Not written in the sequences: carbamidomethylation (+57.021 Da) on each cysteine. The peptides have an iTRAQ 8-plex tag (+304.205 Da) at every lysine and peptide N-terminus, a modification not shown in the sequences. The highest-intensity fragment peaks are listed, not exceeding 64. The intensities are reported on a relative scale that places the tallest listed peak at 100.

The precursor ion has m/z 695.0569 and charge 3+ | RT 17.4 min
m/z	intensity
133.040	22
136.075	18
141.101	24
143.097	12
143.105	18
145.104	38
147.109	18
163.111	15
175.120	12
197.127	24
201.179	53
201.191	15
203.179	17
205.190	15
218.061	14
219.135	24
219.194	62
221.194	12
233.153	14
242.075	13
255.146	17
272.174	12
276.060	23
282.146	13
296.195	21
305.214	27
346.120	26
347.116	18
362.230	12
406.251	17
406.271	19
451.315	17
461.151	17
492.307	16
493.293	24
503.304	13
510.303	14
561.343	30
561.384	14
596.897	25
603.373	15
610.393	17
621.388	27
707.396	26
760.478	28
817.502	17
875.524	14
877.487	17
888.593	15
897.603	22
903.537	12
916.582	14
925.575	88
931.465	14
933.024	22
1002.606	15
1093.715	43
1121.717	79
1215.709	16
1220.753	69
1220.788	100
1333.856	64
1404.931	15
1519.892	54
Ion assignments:
y2 +LS: 219.135
b2 +TS: 493.293
b3 +K: 925.575
b5 +PV: 1121.717
b6 +V: 1220.788
b7 +I: 1333.856
b8 +A: 1404.931
b9^2 +D: 760.478
b12^2 +CGQ: 933.024
b4-17^2: 503.304
a3: 897.603
a5: 1093.715
int. PVV: 296.195
int. CGQ: 346.120
whole tag: 305.214
Likeliest peptide: TSKPVVIADCGQLS (confidence 99%)
Modifications: only the fixed ones
Chemical formula: C76[13C]14H155N23[15N]2O28S
Intensity explained: 37%
Bonds covered: 8 of 13
Measured neutral mass: 2082.149 Da
Residues the ladder does not order: T1-S2, P4-V5, C10-Q12, L13-S14

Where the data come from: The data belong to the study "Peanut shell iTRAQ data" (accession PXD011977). The sample was taken from Arachis hypogaea. Sample details: run type: fraction series; material: shell; extract: high-pH reversed-phase peptide fraction; itraq channels: mixed treatment conditions. Proteolysis was carried out with trypsin. MS used: TripleTOF 5600.